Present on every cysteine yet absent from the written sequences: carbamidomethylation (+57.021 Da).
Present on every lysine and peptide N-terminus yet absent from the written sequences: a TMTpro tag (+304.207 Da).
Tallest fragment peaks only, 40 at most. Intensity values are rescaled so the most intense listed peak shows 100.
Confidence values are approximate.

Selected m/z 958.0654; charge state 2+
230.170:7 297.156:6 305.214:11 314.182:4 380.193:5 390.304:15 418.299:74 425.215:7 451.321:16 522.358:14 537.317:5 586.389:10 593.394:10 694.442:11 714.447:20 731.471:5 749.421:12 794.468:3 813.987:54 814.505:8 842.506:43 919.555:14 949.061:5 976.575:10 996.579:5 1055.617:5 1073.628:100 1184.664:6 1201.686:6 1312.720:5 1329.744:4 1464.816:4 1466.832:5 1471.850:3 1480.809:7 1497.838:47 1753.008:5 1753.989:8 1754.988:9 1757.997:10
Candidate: LPAQQPGPQTAAK (very strong)
Theoretical neutral mass: 1914.1184 Da; Share of listed intensity explained: 80%; Source protein: Protein piccolo (Pclo, Q9QYX7); Position in protein: 355-367
Fragment matches:
230.170 7 none
297.156 6 int(PAQ)
305.214 11 tag ion
314.182 4 none
380.193 5 int(QPGP)
390.304 15 a1
418.299 74 b1
425.215 7 int(PAQQ)
451.321 16 y1
522.358 14 y2
537.317 5 y8++
586.389 10 b3
593.394 10 y3
694.442 11 y4
714.447 20 b4
731.471 5 none
749.421 12 y12++
794.468 3 none
813.987 54 none
814.505 8 none
842.506 43 b5
919.555 14 y6
949.061 5 precursor-H2O++
976.575 10 y7
996.579 5 b7
1055.617 5 y8-H2O
1073.628 100 y8
1184.664 6 y9-NH3
1201.686 6 y9
1312.720 5 y10-NH3
1329.744 4 y10
1464.816 4 b12
1466.832 5 none
1471.850 3 none
1480.809 7 y12-NH3
1497.838 47 y12
1753.008 5 none
1753.989 8 none
1754.988 9 none
1757.997 10 none

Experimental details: Organism: Mus musculus. Experimental condition: extract: streptavidin-enriched biotinylated proteins; fraction: fraction 8. Proteins were cut into peptides with trypsin. Acquired with HCD fragmentation.